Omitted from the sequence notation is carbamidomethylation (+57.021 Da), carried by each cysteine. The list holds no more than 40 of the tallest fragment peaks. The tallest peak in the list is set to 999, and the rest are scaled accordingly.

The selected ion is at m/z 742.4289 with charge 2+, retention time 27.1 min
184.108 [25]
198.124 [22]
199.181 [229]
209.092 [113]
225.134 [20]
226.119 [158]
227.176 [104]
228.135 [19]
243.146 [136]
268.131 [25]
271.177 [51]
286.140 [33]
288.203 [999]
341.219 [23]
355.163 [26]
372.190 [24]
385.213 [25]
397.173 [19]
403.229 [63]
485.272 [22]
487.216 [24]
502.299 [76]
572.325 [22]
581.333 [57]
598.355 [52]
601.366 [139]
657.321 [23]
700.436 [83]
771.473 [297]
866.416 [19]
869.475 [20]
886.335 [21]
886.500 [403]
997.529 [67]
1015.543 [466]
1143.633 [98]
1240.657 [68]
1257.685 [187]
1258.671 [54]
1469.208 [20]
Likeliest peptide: LINKEDAVVVDLR (almost certain)
PTMs: none
Elemental formula: C65H114N18O21
Theoretical neutral mass: 1482.8406 Da
Error: +1.8 ppm
Bond coverage: 10 of 12
Precursor neutral mass: 1482.843 Da
Annotated peaks:
ion	m/z
a2	199.181
b2	227.176
int. IN	228.135
int. NK	243.146
y2-NH3	271.177
int. DAV	286.140
y2	288.203
b3	341.219
int. NKE	372.190
y3	403.229
y4-NH3	485.272
int. NKED	487.216
y4	502.299
y10(2+)	572.325
b5-NH3	581.333
b5	598.355
y5	601.366
y6	700.436
y7	771.473
y8-NH3	869.475
y8	886.500
y9-H2O	997.529
y9	1015.543
y10	1143.633
y11-NH3	1240.657
y11	1257.685

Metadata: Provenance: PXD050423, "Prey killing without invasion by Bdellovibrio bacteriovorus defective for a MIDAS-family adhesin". Experimental condition: organism: Escherichia coli prey with Bdellovibrio bacteriovorus predator; strain: B. bacteriovorus HD100 Δbd0875 on E. coli S17-1; material: empty bdelloplasts enriched by Percoll gradient; genotype: predator deletion of bd0875 (MIDAS adhesin). Protease used: trypsin. Precursors were fragmented using HCD; instrument: Q Exactive.